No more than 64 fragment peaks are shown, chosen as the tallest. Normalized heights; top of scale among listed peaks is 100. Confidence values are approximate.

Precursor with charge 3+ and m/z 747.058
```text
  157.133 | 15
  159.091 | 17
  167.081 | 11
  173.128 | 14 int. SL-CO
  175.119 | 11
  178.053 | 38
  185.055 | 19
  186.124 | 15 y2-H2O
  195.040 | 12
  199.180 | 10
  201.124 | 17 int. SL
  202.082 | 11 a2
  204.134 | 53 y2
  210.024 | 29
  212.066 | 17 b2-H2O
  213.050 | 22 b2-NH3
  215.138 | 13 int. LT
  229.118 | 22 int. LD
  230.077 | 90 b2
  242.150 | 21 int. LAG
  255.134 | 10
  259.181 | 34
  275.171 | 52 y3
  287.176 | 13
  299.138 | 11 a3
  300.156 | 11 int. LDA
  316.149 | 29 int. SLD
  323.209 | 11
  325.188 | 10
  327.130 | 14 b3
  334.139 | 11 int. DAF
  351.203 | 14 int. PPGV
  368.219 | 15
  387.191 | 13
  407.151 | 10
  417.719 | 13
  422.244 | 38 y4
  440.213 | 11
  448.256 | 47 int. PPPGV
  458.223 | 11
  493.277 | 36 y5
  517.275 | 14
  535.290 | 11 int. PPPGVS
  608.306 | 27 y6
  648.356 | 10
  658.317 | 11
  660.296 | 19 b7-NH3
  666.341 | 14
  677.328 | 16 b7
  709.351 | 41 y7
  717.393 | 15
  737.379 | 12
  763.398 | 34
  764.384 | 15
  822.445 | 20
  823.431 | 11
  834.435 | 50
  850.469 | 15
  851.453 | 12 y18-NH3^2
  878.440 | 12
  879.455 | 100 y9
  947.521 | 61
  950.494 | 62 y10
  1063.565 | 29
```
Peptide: DNPPPGVSLDAILAGLTDAFAGK
Chance of being right: 0.99
Monoisotopic mass: 2238.1532 Da; Explained intensity: 57%; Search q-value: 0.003; Measured neutral mass: 2238.152 Da; Order not fixed by the main ion series: D1-N2, P4-V7, S8-L13, G15-L16, G22-K23

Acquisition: The proteins had been digested by trypsin. Mass spectrometer: Q Exactive. Fragmentation method: HCD.